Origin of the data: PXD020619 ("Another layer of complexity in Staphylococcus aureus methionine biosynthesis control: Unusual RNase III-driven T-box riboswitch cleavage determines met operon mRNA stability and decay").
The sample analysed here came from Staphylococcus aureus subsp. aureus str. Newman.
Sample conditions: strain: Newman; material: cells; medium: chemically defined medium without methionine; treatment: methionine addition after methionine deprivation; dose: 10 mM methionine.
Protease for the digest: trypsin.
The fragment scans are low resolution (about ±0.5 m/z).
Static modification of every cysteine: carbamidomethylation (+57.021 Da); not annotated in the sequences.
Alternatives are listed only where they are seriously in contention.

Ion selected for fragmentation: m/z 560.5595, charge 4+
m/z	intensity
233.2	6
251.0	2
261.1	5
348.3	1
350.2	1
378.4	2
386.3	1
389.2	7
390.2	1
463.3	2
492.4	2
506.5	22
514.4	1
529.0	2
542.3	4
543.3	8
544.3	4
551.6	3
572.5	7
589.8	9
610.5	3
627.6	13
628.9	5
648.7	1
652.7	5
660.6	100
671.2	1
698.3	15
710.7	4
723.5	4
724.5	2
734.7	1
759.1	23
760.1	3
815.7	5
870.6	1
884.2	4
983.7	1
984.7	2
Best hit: FLVLHIPYISSVDFGKFEK (prob. 0.99)
Mods: none | Molecular formula: C110H163N23O27 | Monoisotopic mass: 2238.2089 Da | Cleavages seen: 10 of 18 | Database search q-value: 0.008 | Cleavage: one end was not made by the enzyme | Order not fixed by the main ion series: V3-L4, S11-G15, K16-K19
Peak annotations: 660.6 y17+++ | 759.1 y13++ | 506.5 y13+++ | 698.3 y18+++ | 589.8 y15+++ | 572.5 y10++ | 233.2 a2 | 628.9 y11++ | 815.7 y14++ | 261.1 b2 | 884.2 y15++ | 723.5 b6 | 710.7 y12++ | 610.5 b5 | 551.6 y4 | 529.0 y9++ | 724.5 b6 iso1